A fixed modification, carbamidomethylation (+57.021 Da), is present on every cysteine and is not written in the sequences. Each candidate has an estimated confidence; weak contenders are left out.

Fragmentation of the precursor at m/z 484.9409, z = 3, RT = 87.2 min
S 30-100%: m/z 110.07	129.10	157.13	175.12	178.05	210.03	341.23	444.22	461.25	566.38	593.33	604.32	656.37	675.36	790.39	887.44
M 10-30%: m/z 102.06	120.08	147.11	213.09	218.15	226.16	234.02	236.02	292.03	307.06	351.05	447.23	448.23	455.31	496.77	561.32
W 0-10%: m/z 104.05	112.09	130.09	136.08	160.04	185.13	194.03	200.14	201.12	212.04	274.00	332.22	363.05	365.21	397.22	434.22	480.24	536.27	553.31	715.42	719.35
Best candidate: RALPKPDAGLMQR
Reliability: 0.99
Theoretical neutral mass: 1451.8031 Da
Precursor mass error: -1.5 ppm
Bond coverage: 7 of 12
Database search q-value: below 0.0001
Species: Pseudomonas aeruginosa
Order not shown by the fragments: R1-L3, P4-K5, G9-L10, M11-Q12
Annotated peaks:
341.23	b3
566.38	b5
675.36	y6
790.39	y7
604.32	y5
444.22	y8++
175.12	y1
887.44	y8
104.05	imm M
332.22	b6++
434.22	y3
112.09	imm R-NH3

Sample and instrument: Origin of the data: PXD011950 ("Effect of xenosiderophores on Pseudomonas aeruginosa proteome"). Biological source: Pseudomonas aeruginosa PAO1. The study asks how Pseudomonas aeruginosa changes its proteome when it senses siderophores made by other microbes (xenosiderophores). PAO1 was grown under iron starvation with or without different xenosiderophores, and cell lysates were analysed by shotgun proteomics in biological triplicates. Proteins were proteolysed with trypsin. Instrument for these spectra: Q Exactive.